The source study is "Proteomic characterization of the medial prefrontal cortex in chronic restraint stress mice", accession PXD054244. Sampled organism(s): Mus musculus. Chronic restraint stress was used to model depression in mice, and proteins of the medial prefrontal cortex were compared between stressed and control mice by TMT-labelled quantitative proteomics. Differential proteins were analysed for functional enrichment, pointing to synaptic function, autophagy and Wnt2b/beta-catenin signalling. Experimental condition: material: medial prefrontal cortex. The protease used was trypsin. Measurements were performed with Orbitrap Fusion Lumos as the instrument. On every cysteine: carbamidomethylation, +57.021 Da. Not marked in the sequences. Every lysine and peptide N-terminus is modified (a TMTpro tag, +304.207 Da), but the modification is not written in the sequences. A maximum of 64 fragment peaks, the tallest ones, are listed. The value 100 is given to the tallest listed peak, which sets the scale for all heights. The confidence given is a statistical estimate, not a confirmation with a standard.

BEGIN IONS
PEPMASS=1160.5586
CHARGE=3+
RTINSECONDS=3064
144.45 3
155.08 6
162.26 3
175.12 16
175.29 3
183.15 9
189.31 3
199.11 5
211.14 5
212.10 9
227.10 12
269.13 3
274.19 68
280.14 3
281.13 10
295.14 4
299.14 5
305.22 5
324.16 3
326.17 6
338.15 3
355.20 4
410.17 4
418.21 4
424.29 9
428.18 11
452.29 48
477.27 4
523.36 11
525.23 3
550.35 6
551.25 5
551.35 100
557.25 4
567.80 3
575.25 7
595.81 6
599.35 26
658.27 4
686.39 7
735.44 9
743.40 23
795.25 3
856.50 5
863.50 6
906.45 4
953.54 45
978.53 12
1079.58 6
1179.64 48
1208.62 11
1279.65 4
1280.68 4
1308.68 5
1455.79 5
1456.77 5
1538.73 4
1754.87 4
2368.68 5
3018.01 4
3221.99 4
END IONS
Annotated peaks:
175.12 y1+
274.19 y2+
599.35 y5+
686.39 y6+
743.40 y7+
856.50 y8+
953.54 y9+
477.27 y9++
1179.64 y11+
1308.68 y12+
452.29 b1+
551.35 b2+
735.44 b4+
863.50 b5+
978.53 b6+
1079.58 b7+
1208.62 b8+
1279.65 b9+
1538.73 b12+
424.29 a1+
523.36 a2+
155.08 GP internal
183.15 PL-CO internal
199.11 EP-CO internal
211.14 PL internal
212.10 GPG internal
227.10 EP internal
269.13 GPGG internal
299.14 PGGS internal
324.16 PEP internal
326.17 PLD internal
355.20 PLGS internal
428.18 PSQD internal
575.25 PGGSFE internal
658.27 PSQDTE internal
305.22 cleaved tag
Candidate: FVPSQDTEAGSDMGPGGSFEPEPLGSPLDVR, 99%
Protein's organism: Mus musculus | Neutral mass: 3478.654 Da